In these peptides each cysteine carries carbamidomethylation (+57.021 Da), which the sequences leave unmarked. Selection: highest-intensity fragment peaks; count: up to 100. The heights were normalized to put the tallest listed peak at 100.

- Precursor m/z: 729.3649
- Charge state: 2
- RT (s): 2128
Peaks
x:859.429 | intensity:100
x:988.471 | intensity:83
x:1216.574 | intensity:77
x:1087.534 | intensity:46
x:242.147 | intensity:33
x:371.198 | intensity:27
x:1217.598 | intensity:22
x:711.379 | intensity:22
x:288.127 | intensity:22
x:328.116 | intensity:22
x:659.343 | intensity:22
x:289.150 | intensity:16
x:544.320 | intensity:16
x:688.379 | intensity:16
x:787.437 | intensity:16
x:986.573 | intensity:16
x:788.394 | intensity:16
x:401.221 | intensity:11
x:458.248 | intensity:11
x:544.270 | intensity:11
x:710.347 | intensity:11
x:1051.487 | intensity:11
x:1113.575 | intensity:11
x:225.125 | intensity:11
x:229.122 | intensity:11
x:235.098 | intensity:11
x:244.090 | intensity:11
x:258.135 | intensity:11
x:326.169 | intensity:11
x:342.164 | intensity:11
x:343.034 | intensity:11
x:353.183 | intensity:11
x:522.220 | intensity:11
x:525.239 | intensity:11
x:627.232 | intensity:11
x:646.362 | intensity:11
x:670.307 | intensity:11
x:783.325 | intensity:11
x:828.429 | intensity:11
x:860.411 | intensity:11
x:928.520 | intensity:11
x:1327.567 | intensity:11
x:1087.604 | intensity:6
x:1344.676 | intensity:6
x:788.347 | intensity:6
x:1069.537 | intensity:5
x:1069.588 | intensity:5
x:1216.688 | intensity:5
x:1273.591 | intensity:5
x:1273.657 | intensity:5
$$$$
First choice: LQEVEAEDQQLR - 99%
Formula: C60H100N18O24; Calculated mass: 1456.7158 Da; Mass error: -0.4 ppm; Intensity explained: 53%; Measured neutral mass: 1456.715 Da
Fragment annotation:
m/z 225.125: b2-NH3
m/z 242.147: b2
m/z 244.090: int DQ
m/z 353.183: b3-H2O
m/z 371.198: b3
m/z 544.270: y9²⁺
m/z 544.320: y4
m/z 659.343: y5
m/z 788.394: y6
m/z 859.429: y7
m/z 988.471: y8
m/z 1069.537: y9-H2O
m/z 1087.534: y9
m/z 1216.574: y10

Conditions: Sampled organism(s): Oncorhynchus mykiss. Sample details: material: posterior intestinal mucosa; treatment: Yersinia ruckeri biotype 1 (CSF007-82) bath exposure; time: 3 days post exposure; extract: FASP tryptic digest. For digestion, trypsin was used. Run on TripleTOF 5600.